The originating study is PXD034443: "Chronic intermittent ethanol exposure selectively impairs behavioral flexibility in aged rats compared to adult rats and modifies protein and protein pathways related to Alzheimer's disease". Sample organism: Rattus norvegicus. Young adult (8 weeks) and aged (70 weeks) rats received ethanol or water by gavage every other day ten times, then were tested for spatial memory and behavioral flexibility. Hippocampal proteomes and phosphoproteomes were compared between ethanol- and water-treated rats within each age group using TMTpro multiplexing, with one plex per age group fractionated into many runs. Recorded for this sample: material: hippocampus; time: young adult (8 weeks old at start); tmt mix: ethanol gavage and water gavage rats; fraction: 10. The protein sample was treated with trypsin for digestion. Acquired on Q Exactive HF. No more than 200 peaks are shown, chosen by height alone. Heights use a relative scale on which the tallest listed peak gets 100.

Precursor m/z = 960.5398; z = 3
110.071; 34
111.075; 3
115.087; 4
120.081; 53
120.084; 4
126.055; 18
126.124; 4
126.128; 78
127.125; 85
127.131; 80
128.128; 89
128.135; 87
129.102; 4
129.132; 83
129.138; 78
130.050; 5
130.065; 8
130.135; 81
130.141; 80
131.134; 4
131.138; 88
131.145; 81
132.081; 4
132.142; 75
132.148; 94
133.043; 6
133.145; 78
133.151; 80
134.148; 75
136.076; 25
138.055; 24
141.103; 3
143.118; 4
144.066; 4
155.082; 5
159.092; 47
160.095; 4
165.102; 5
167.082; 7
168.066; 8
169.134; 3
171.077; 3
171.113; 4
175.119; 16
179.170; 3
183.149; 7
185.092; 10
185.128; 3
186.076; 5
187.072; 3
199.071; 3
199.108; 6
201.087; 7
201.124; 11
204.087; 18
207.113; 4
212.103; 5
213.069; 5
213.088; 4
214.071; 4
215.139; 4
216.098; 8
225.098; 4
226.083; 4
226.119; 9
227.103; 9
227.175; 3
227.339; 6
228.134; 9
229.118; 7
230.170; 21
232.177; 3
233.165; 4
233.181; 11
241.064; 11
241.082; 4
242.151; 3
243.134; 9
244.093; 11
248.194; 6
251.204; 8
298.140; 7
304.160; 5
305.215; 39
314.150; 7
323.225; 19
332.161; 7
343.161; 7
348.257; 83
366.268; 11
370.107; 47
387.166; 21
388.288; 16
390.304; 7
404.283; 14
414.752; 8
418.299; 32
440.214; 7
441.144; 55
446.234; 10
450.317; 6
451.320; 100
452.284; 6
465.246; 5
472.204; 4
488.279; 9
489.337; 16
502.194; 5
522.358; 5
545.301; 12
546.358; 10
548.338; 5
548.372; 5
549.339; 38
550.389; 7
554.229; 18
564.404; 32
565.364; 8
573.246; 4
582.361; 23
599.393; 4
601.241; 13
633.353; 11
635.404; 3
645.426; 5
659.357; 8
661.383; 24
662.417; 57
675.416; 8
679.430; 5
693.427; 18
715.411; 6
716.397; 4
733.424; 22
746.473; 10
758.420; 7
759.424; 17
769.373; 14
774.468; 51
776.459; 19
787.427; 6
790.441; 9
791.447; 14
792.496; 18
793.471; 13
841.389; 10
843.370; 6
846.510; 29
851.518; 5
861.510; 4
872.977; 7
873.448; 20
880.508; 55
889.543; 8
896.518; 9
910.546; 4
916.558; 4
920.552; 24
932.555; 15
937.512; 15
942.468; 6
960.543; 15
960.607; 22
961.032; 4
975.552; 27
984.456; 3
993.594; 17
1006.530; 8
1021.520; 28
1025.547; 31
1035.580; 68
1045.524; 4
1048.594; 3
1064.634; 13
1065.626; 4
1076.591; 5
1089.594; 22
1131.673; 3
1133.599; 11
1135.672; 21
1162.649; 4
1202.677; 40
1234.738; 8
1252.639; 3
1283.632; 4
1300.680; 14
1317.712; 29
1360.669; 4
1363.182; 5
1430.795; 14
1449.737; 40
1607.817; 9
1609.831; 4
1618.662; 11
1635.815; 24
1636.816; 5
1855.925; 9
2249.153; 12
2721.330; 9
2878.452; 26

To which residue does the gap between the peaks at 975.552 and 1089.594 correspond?
Taking the difference yields 114.042, in agreement with asparagine (N), residue mass 114.043.

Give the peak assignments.
451.320: y1; 564.404: y2; 679.430: y3; 793.471: y4; 880.508: y5; 993.594: y6; 1064.634: y7; 1135.672: y8; 1234.738: y9; 418.299: b1; 549.339: b2; 733.424: b4; 846.510: b5; 975.552: b6; 1089.594: b7; 1202.677: b8; 1317.712: b9; 1430.795: b10; 715.411: b4-H2O; 1300.680: b9-NH3; 390.304: a1; 960.543: precursor(3+); 242.151: internal VAA; 343.161: internal NLD; 472.204: internal ENLD; 305.215: intact tag; 126.124: tag reporter; 126.128: tag reporter; 127.125: tag reporter; 127.131: tag reporter; 128.128: tag reporter; 128.135: tag reporter; 129.132: tag reporter; 129.138: tag reporter; 130.135: tag reporter; 130.141: tag reporter; 131.134: tag reporter; 131.138: tag reporter; 131.145: tag reporter; 132.142: tag reporter; 132.148: tag reporter; 133.145: tag reporter; 133.151: tag reporter; 134.148: tag reporter

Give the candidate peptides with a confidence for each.
(+304.21)-LMPSLENLDLSQVAAISNDLK(+304.21), probability 99%